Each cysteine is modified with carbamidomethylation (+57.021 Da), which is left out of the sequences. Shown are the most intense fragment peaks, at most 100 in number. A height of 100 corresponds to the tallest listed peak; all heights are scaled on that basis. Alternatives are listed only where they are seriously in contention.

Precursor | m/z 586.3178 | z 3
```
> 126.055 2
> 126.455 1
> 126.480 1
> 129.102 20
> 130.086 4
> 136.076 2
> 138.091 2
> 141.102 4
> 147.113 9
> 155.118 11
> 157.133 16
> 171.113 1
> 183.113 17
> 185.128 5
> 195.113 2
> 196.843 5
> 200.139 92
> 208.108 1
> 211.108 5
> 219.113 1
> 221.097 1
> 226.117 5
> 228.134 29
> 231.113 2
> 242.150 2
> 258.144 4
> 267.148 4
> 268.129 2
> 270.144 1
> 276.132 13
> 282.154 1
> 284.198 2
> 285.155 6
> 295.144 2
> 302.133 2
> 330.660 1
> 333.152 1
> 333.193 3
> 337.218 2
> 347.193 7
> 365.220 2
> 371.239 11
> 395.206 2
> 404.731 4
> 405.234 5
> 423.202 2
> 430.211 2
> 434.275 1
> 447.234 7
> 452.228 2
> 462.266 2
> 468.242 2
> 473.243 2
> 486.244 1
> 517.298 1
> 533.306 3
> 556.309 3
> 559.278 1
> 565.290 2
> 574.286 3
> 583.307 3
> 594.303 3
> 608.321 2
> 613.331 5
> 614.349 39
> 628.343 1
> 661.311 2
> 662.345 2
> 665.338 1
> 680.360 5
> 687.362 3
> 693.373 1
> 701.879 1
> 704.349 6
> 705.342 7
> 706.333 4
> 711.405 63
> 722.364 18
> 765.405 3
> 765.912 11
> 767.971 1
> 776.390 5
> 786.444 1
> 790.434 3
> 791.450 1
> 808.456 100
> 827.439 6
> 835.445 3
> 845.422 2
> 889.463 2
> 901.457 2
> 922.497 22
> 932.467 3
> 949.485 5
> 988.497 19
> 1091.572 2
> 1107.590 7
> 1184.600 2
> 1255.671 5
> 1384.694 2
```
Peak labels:
129.102  y1-H2O
130.086  y1-NH3
147.113  y1
157.133  internal IA-CO
171.113  internal LG
185.128  internal IA
195.113  internal PP
200.139  a2
211.108  b2-NH3
219.113  internal AF
228.134  b2
242.150  internal LGA
258.144  y2-H2O
267.148  b3-H2O
268.129  b3-NH3
276.132  internal GAF
285.155  b3
295.144  internal FF
333.193  internal FGK
347.193  y3
365.220  internal PPGI
404.731  y8++
423.202  internal GAFF
447.234  internal FGKN
468.242  internal PGIAE
517.298  y5
533.306  internal PPPGIA
614.349  y6
711.405  y7
765.405  y15++
808.456  y8
835.445  b8
922.497  y9
932.467  b9-NH3
949.485  b9
Rank 1: NLGAFFGKNPPPGIAEK (very high, 99%)
Modified residues: none
Molecular formula: C82H125N21O22
Precursor mass error: +0.4 ppm
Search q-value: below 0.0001
Species: Sordaria macrospora

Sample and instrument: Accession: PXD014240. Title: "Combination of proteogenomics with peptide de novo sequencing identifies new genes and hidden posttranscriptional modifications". The sample analysed here came from Sordaria macrospora. The sample: strain: R19027 (wild type); genotype: wild type; genome: PRJNA391581; material: mycelium; time: 7 days; medium: BMM liquid medium; method: trypsin digestion, pH 8. Enzyme used for proteolysis: trypsin.